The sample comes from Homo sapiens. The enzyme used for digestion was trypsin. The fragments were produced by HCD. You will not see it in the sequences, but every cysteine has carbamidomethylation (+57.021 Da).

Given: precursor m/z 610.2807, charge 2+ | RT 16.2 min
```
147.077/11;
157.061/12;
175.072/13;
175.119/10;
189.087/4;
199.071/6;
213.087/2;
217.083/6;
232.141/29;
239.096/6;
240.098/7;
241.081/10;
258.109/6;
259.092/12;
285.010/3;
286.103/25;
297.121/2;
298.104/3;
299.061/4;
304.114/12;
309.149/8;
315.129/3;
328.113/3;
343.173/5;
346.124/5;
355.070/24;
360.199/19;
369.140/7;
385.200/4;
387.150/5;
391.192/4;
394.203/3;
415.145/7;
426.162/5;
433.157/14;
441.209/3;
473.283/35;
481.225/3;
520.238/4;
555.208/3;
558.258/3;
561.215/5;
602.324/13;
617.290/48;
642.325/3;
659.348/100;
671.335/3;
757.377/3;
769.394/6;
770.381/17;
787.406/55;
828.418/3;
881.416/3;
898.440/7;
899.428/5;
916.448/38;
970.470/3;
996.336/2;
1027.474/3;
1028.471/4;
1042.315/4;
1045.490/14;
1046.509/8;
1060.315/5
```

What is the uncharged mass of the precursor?
1218.547 Da, found by subtracting 1.00728 from the m/z and multiplying the difference by 2.

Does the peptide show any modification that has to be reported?
Yes, this peptide carries deamidation on Q3.

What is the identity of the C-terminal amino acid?
Residue: arginine (R).

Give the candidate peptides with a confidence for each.
1. SSQ[Deamidated]EQGELQGR: 0.99

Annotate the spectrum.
{"175.119": "y1", "232.141": "y2", "360.199": "y3", "473.283": "y4", "602.324": "y5", "659.348": "y6", "787.406": "y7", "394.203": "y7++", "916.448": "y8", "1045.490": "y9", "175.072": "b2", "304.114": "b3", "433.157": "b4", "561.215": "b5", "343.173": "y3-NH3", "642.325": "y6-NH3", "769.394": "y7-H2O", "770.381": "y7-NH3", "385.200": "y7-H2O++", "898.440": "y8-H2O", "899.428": "y8-NH3", "1027.474": "y9-H2O", "1028.471": "y9-NH3", "558.258": "y10-NH3++", "157.061": "b2-H2O", "286.103": "b3-H2O", "415.145": "b4-H2O", "147.077": "a2", "189.087": "internal SQ[Deamidated]-CO", "199.071": "internal SQ[Deamidated]-H2O", "217.083": "internal SQ[Deamidated]", "240.098": "internal EQ-H2O", "241.081": "internal Q[Deamidated]E-H2O", "258.109": "internal EQ", "259.092": "internal Q[Deamidated]E", "297.121": "internal EQG-H2O", "315.129": "internal EQG", "328.113": "internal SQ[Deamidated]E-H2O", "346.124": "internal SQ[Deamidated]E", "369.140": "internal Q[Deamidated]EQ-H2O", "387.150": "internal Q[Deamidated]EQ"}

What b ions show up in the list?
b2, b3, b4 and b5.